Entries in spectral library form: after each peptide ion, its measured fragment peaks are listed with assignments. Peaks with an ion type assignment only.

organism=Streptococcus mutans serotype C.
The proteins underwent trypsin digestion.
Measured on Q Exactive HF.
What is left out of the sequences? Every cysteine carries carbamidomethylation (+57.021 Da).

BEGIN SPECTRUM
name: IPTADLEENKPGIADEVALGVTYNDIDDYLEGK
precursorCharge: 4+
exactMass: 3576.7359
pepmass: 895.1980
  m/z (Th)  rel. int. assignment
--------------------------------
   315.165         35    y_3-H2O
   333.177         38        y_3
   385.171         25  int(PTAD)
   446.263         35        y_4
   454.227         24 int(PGIAD)
   498.257         27        b_5
   609.322         38        y_5
   724.351         47        y_6
   839.376         91        y_7
   847.424         41   b_16(2+)
   896.957         36   b_17(2+)
   932.470         48   b_18(2+)
   952.460         61        y_8
   983.461         22        b_9
  1067.490         58        y_9
  1111.558         23       b_10
  1181.530        100       y_10
  1344.598         56       y_11
  1445.650         49       y_12
END SPECTRUM
How sure: 90%

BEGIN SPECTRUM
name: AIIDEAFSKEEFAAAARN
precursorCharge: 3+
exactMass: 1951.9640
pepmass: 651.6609
  m/z (Th)  rel. int. assignment
--------------------------------
   157.133        100        a_2
   185.129         55        b_2
   201.124         24 int(ID-CO)
   216.134         12    int(SK)
   229.118         14    int(ID)
   245.077         13    int(DE)
   316.113         33   int(DEA)
   360.198         14        y_3
   431.243         27        y_4
   502.274         47        y_5
   556.288          9    y_6-NH3
   573.309         41        y_6
   706.354         11   y_13(2+)
   720.376         31        y_7
   828.386         13   y_15(2+)
   829.400          9    b_8-H2O
   849.418         33        y_8
   884.919         21   y_16(2+)
   978.461         65        y_9
  1106.550         23       y_10
  1193.584         29       y_11
END SPECTRUM
How sure: 99%

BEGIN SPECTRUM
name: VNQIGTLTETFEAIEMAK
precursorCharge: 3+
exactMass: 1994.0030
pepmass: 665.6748
  m/z (Th)  rel. int. assignment
--------------------------------
   147.112         25        y_1
   214.119         38        b_2
   218.148         22        y_2
   221.128         29 int(TF-CO)
   243.108         35    int(NQ)
   249.123         25    int(TF)
   277.118         24    int(FE)
   342.176         38        b_3
   349.189         23        y_3
   478.231         41        y_4
   591.315         27        y_5
   662.348         95        y_6
   791.393        100        y_7
   938.454         74        y_8
  1039.504         23        y_9
END SPECTRUM
How sure: 99%